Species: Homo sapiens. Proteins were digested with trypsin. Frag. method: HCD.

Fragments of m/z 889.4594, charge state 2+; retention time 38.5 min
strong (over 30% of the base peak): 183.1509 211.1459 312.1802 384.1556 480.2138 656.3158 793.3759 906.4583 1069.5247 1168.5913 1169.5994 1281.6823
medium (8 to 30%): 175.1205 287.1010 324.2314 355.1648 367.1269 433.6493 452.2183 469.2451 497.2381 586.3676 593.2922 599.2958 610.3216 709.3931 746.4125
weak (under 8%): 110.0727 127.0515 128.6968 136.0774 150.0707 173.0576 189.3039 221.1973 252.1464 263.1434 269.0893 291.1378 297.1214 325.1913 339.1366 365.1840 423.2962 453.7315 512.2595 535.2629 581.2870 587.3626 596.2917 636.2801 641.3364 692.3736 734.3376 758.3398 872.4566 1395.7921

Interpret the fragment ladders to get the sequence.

The precursor has m/z 889.4594 and charge 2+, which gives a neutral mass of 1776.904 Da.

The y ions, taken from the C-terminus, build up from water plus a proton (19.018):
y1 175.1205: +156.1027 = R
y2 312.1802: +137.0597 = H
y4 512.2595: +200.0793 = possibly A + E
y5 599.2958: +87.0363 = S
y6 656.3158: +57.0200 = G
y7 793.3759: +137.0601 = H
y8 906.4583: +113.0824 = L/I
y9 1069.5247: +163.0664 = Y
y10 1168.5913: +99.0666 = V
y11 1281.6823: +113.0910 = L/I
Last y ion to MH+: 496.23 = unidentified residues

b ladder, starting at 1.007 for a proton, read from the N-terminus:
b2 173.0576: +172.0503 = possibly D + G
b3 287.1010: +114.0434 = N
b4 384.1556: +97.0546 = P
b5 497.2381: +113.0825 = L/I
b6 610.3216: +113.0835 = L/I
b7 709.3931: +99.0715 = V
b8 872.4566: +163.0635 = Y

Sequence with mass gaps: [gap 172.0503]NPLLVYLHGS[gap 200.0793]HR. Each L may be isoleucine.

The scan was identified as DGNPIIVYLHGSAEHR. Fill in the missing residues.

- DG: calculated 172.048, observed 172.0503
- AE: calculated 200.080, observed 200.0793
Whole peptide: calculated 1776.891 Da, measured 1776.904.

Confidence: 99%
Identified fragments: {"y1": 175.1205, "y2": 312.1802, "y4": 512.2595, "y5": 599.2958, "y6": 656.3158, "y7": 793.3759, "y8": 906.4583, "y8(2+)": 453.7315, "y9": 1069.5247, "y9(2+)": 535.2629, "y10": 1168.5913, "y11": 1281.6823, "y11(2+)": 641.3364, "y13(2+)": 746.4125, "b2": 173.0576, "b3": 287.1010, "b4": 384.1556, "b5": 497.2381, "b6": 610.3216, "b7": 709.3931, "b8": 872.4566, "y5-H2O": 581.2870, "b3-H2O": 269.0893, "b4-NH3": 367.1269, "b5-NH3": 480.2138, "b6-NH3": 593.2922, "b7-NH3": 692.3736, "a5": 469.2451, "int(PI-CO)": 183.1509, "int(PI)": 211.1459, "int(VY)": 263.1434, "int(PII)": 324.2314, "int(NPI)": 325.1913, "int(PIIV)": 423.2962, "int(PIIVY)": 586.3676, "Imm-H": 110.0727, "Imm-Y": 136.0774, "y10+i": 1169.5994}